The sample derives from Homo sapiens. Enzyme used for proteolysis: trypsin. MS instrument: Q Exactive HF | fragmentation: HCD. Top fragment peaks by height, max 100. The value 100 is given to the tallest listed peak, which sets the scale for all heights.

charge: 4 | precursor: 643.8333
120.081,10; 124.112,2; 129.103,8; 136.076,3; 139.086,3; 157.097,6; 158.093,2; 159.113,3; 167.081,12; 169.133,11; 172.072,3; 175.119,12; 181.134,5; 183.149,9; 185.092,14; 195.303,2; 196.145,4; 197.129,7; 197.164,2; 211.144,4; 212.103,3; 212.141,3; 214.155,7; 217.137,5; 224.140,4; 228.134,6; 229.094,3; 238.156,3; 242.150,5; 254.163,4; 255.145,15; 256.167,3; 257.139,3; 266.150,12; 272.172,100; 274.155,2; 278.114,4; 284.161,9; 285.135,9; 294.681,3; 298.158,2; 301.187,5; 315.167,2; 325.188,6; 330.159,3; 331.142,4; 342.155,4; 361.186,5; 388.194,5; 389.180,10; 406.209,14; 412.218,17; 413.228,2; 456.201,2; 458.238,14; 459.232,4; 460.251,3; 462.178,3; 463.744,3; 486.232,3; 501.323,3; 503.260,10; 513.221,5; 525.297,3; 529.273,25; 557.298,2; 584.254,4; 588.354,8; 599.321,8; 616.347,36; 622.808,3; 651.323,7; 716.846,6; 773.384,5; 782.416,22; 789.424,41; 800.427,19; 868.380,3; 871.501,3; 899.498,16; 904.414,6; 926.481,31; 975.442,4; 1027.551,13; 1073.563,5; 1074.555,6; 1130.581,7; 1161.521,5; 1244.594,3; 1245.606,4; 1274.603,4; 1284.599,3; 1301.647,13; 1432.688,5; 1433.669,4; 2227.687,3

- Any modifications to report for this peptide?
  Modifications to report: none.

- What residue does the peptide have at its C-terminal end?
  Residue: arginine (R).

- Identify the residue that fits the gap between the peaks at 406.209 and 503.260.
  The step is 97.051; proline (P) has residue mass 97.053 and matches it.

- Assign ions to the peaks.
  y1 +R: 175.119
y2 +P: 272.172
y4 +GE: 458.238
y5 +A: 529.273
y7 +FL: 789.424
y8 +H: 926.481
y8++: 463.744
y9 +F: 1073.563
y10 +G: 1130.581
y11 +N: 1244.594
y11++: 622.808
y12 +G: 1301.647
y12++: 651.323
y13 +M: 1432.688
y13++: 716.846
y14++ +L: 773.384
b3 +KYN: 406.209
b4 +P: 503.260
b5 +I: 616.347
b7 +PS: 800.427
b8 +V: 899.498
b9 +Q: 1027.551
y1-NH3: 158.093
y2-H2O: 254.163
y2-NH3: 255.145
y12-NH3: 1284.599
b2-H2O: 274.155
b3-H2O: 388.194
b3-NH3: 389.180
b4-NH3: 486.232
b5-NH3: 599.321
b7-H2O: 782.416
a5: 588.354
a8: 871.501
internal PS-CO: 157.097
internal PS-H2O: 167.081
internal GN: 172.072
internal PI-CO: 183.149
internal PS: 185.092
internal PI: 211.144
internal NP: 212.103
internal QL-CO: 214.155
internal VQ: 228.134
internal GNG: 229.094
internal QL: 242.150
internal FH-CO: 257.139
internal PSV-H2O: 266.150
internal YN: 278.114
internal PSV: 284.161
internal FH: 285.135
internal SVQ: 315.167
internal NPI: 325.188
internal GFH: 342.155
internal PSVQ: 412.218
internal NGFH: 456.201
imm(F): 120.081
imm(Y): 136.076
y11 iso1: 1245.606

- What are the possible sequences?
  KYNPIPSVQLMGNGFHFLAGEPR, firm, 99%

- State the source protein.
  Complement component C6 (C6, P13671), residues 183 to 205.